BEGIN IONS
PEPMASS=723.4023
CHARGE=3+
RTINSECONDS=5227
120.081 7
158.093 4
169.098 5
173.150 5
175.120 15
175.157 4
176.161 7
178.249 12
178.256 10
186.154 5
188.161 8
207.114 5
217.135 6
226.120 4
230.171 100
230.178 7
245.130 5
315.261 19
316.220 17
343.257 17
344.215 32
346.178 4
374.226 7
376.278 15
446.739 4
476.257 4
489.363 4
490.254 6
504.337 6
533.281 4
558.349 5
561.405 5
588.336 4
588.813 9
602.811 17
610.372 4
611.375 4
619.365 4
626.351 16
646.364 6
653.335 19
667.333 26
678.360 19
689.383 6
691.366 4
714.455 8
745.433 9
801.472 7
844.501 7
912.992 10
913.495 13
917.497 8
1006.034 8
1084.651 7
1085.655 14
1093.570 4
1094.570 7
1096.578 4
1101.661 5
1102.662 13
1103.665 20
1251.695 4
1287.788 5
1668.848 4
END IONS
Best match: (tmt)-NPFTLDSK(tmt)EPTASFR
Estimated probability: 90%
Modifications: a TMT 6/10/11-plex tag on the N-terminus and a TMT 6/10/11-plex tag on K8 | Formula: C92[13C]8H156N22[15N]2O29 | Precursor error: +7.9 ppm | Intensity explained: 39% | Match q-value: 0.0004 | Taxon: Desulfitobacterium hafniense | Observed mass: 2167.185 Da
Identified fragments: 120.081 = F immonium, 158.093 = y1-NH3, 175.120 = y1, 230.171 = intact tag, 316.220 = a1, 344.215 = b1, 346.178 = int(PFT), 588.336 = b3, 626.351 = y9^2+, 678.360 = y6, 689.383 = b4, 912.992 = y14^2+, 913.495 = y14^2+ iso1, 917.497 = b6, 1251.695 = y9

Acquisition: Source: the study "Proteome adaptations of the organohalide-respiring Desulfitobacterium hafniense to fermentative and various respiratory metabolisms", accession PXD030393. Sample species: Desulfitobacterium hafniense DCB-2. The sample: strain: DCB-2; material: cells; extract: OFF-Gel peptide fraction; fraction: 07. The protease used was trypsin. Spectra were recorded on Orbitrap Fusion Lumos using HCD fragmentation.